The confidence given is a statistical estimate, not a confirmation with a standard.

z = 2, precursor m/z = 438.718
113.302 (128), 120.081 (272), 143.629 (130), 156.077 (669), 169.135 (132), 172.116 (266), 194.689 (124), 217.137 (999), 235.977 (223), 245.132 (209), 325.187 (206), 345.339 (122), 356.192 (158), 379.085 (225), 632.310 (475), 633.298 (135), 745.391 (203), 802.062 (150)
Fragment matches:
- y1+ +H, 156.077
- y3+ +SL, 356.192
- y5+ +FE, 632.310
- y6+ +L, 745.391
- b2+ +ML, 245.132
- a2+, 217.137
- F immonium, 120.081
Peptide: MLFESLH, probability 0.95
PTMs: none; Calculated monoisotopic mass: 875.4211 Da; Matched intensity: 62%; Backbone bonds with an ion: 4 of 6; Protein match: tRNA (guanine(27)-N(2))-dimethyltransferase (TRMT1L, Q7Z2T5); Location: 544-550; Observed mass: 875.421 Da; Cleavage: one end was not made by the enzyme

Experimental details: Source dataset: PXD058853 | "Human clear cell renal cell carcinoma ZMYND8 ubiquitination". The biological source of the sample is Homo sapiens. The study asks how the ubiquitin ligase adaptor SPOP modifies ZMYND8 in clear cell renal cell carcinoma and drives mTOR inhibitor resistance. For this dataset, tagged ZMYND8 was co-expressed with ubiquitin and SPOP in 293T cells and immunopurified (anti-HA or anti-Flag) to map ubiquitination sites. The sample: strain: HEK293T; material: cell lysate immunoprecipitate; genotype: overexpression of tagged ZMYND8, ubiquitin and SPOP. The protease here was trypsin. Mass spectrometer used: LTQ Orbitrap Elite. Peaks come from MaxQuant's processed lists, in which most multiply charged fragments are given as 1+.